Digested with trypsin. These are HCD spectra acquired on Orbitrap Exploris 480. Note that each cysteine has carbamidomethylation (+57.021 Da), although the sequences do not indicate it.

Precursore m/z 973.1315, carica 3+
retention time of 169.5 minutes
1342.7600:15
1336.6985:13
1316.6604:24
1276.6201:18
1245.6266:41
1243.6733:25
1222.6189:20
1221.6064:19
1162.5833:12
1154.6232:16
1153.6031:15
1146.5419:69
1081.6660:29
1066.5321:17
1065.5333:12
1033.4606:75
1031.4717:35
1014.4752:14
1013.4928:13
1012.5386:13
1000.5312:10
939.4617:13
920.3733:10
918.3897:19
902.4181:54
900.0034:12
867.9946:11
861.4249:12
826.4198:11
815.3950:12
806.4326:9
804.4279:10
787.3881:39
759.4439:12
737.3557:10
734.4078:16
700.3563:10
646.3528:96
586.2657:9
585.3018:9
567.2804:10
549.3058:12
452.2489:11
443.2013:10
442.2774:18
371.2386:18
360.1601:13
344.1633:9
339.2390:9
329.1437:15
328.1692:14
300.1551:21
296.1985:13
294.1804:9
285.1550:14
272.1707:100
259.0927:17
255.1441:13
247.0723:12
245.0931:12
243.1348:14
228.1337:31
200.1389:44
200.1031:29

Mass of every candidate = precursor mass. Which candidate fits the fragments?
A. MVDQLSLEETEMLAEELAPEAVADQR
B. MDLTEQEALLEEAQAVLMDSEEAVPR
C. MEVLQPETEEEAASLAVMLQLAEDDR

B
Matched b and y ions by option: 3 for A, 14 for B and 1 for C.

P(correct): 0.99
Explained peaks: [(200.1031, "internal AQ"), (243.1348, "internal LE"), (247.0723, "b2"), (255.1441, "y2-NH3"), (259.0927, "internal EE"), (272.1707, "y2"), (300.1551, "internal EAV"), (329.1437, "internal QEA"), (360.1601, "b3"), (371.2386, "y3"), (442.2774, "y4"), (443.2013, "b4-H2O"), (700.3563, "y6"), (787.3881, "y7"), (902.4181, "y8"), (918.3897, "b8"), (1031.4717, "b9"), (1033.4606, "y9"), (1146.5419, "y10"), (1245.6266, "y11"), (1316.6604, "y12")]